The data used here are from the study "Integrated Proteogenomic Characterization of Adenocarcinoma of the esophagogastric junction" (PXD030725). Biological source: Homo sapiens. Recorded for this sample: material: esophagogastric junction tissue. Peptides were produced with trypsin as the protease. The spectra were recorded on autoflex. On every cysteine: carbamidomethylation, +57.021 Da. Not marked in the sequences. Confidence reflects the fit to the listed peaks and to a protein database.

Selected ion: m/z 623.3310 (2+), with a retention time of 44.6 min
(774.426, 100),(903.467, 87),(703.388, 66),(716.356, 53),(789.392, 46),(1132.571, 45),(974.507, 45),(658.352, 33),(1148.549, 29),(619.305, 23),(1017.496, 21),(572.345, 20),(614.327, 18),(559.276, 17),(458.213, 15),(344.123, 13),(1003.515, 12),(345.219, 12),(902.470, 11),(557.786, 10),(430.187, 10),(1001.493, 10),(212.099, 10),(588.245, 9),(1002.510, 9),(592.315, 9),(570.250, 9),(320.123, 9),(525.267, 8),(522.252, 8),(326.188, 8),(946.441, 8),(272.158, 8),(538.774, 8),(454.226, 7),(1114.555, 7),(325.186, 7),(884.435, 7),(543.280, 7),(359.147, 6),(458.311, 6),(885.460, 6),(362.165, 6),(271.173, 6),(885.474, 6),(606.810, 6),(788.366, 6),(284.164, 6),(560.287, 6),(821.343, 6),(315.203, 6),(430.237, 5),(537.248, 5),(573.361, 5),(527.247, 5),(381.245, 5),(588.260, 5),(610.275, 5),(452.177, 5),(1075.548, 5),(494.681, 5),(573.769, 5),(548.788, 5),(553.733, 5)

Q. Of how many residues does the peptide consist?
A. 12 residues.

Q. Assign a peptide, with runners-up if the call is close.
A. IGTAEAMNLGIR, secure

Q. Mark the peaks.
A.
ion	m/z
y7+	774.426
y8+	903.467
y6+	703.388
y11+	1132.571
y9+	974.507
y5+	572.345
prec-H2O++	614.327
y3+	345.219
y11-H2O++	557.786
b6-H2O+	525.267
b3+	272.158
b5-H2O+	454.226
y11-H2O+	1114.555
b4-H2O+	325.186
b6+	543.280
y4+	458.311
y8-H2O+	885.460
y2-NH3+	271.173
b8+	788.366
y10+	1075.548

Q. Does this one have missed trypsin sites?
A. No, none.

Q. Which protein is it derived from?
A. 3-hydroxyisobutyrate dehydrogenase, mitochondrial (HIBADH, P31937), residues 221 to 232.

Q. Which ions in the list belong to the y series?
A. y3, y4, y5, y6, y7, y8, y9, y10 and y11.